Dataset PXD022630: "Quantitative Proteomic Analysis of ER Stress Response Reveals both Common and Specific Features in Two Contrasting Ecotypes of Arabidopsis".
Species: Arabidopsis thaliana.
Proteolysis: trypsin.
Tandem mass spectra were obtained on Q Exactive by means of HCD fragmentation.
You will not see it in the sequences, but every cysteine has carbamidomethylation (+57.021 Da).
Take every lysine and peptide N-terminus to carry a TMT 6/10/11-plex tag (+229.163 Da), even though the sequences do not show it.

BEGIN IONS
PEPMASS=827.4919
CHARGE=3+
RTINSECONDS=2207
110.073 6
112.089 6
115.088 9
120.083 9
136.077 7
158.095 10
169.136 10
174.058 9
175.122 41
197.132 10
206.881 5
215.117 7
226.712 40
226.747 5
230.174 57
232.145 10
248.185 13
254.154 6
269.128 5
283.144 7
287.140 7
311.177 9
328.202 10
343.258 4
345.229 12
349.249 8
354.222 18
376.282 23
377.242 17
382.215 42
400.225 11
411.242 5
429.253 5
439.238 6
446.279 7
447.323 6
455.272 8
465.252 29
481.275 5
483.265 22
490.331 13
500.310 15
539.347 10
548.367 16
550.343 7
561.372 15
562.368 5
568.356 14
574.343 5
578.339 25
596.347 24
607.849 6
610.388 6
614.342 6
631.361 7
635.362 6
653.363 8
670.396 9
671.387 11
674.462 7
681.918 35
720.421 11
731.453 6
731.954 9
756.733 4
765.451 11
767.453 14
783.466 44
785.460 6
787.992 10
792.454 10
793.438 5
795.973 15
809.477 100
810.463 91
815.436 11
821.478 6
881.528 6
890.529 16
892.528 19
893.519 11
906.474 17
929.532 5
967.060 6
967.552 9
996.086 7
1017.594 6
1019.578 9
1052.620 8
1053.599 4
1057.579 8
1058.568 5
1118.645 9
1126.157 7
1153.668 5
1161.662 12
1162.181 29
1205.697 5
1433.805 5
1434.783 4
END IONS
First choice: FLALTDKDVLGEGDTAK [99%]
Modified residues: only the fixed ones; Mass error: +16.0 ppm; Share of listed intensity explained: 27%; Cleavages seen: 12 of 16; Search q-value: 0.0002; Order taken from the database: T5-D6, K7-D8, G11-E12, G13-D14
Peaks accounted for: [(376.28, "y1"), (447.32, "y2"), (548.37, "y3"), (720.42, "y5"), (906.47, "y7"), (1019.58, "y8"), (1118.65, "y9"), (795.97, "y11++"), (996.09, "y15++"), (1052.62, "y16++"), (377.24, "b1"), (490.33, "b2"), (561.37, "b3"), (674.46, "b4"), (890.53, "b6"), (681.92, "b8++"), (731.45, "b9++"), (787.99, "b10++"), (967.06, "b14++"), (1017.59, "b15++"), (349.25, "a1"), (821.48, "p-H2O+++"), (574.34, "int(TDK)"), (120.08, "imm. F"), (230.17, "cleaved tag"), (562.37, "b3 isotope"), (731.95, "b9++ isotope"), (967.55, "b14++ isotope")]